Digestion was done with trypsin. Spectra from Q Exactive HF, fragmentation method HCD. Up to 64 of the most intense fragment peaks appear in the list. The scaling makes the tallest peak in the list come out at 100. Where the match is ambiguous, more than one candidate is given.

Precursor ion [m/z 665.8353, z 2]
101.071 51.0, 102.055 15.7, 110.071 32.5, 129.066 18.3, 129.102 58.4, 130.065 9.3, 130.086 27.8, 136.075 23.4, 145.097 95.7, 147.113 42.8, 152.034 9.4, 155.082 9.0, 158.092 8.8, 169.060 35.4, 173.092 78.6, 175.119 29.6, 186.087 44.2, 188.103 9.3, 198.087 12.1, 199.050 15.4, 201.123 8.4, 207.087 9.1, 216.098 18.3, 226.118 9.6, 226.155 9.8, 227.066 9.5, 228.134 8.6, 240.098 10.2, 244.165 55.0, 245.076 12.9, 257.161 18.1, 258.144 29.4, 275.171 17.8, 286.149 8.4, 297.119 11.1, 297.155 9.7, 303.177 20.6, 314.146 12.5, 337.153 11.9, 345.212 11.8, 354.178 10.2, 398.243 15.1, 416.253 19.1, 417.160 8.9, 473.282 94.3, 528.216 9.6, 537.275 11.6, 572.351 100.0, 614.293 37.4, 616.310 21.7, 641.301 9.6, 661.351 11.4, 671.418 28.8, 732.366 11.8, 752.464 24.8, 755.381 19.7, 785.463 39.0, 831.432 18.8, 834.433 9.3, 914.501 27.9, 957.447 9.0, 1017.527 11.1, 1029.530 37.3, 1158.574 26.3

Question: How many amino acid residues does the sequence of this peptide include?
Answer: Residues: 12.

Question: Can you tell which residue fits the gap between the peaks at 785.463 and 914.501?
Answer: The spacing of 129.038 matches glutamate (E), whose residue mass is 129.043.

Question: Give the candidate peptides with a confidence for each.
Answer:
1. TAEDENVVGLQR: 99%

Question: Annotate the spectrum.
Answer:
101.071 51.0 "Imm-Q", 102.055 15.7 "Imm-E", 110.071 32.5 "none", 129.066 18.3 "none", 129.102 58.4 "none", 130.065 9.3 "none", 130.086 27.8 "none", 136.075 23.4 "none", 145.097 95.7 "a2", 147.113 42.8 "none", 152.034 9.4 "none", 155.082 9.0 "b2-H2O", 158.092 8.8 "y1-NH3", 169.060 35.4 "none", 173.092 78.6 "b2", 175.119 29.6 "y1", 186.087 44.2 "none", 188.103 9.3 "none", 198.087 12.1 "none", 199.050 15.4 "none", 201.123 8.4 "none", 207.087 9.1 "none", 216.098 18.3 "none", 226.118 9.6 "none", 226.155 9.8 "none", 227.066 9.5 "int. ED-H2O", 228.134 8.6 "none", 240.098 10.2 "none", 244.165 55.0 "none", 245.076 12.9 "int. ED", 257.161 18.1 "none", 258.144 29.4 "none", 275.171 17.8 "none", 286.149 8.4 "y2-NH3", 297.119 11.1 "none", 297.155 9.7 "none", 303.177 20.6 "y2", 314.146 12.5 "none", 337.153 11.9 "none", 345.212 11.8 "none", 354.178 10.2 "none", 398.243 15.1 "none", 416.253 19.1 "none", 417.160 8.9 "b4", 473.282 94.3 "y4", 528.216 9.6 "none", 537.275 11.6 "none", 572.351 100.0 "y5", 614.293 37.4 "none", 616.310 21.7 "none", 641.301 9.6 "none", 661.351 11.4 "none", 671.418 28.8 "y6", 732.366 11.8 "none", 752.464 24.8 "none", 755.381 19.7 "none", 785.463 39.0 "y7", 831.432 18.8 "none", 834.433 9.3 "none", 914.501 27.9 "y8", 957.447 9.0 "none", 1017.527 11.1 "none", 1029.530 37.3 "y9", 1158.574 26.3 "y10"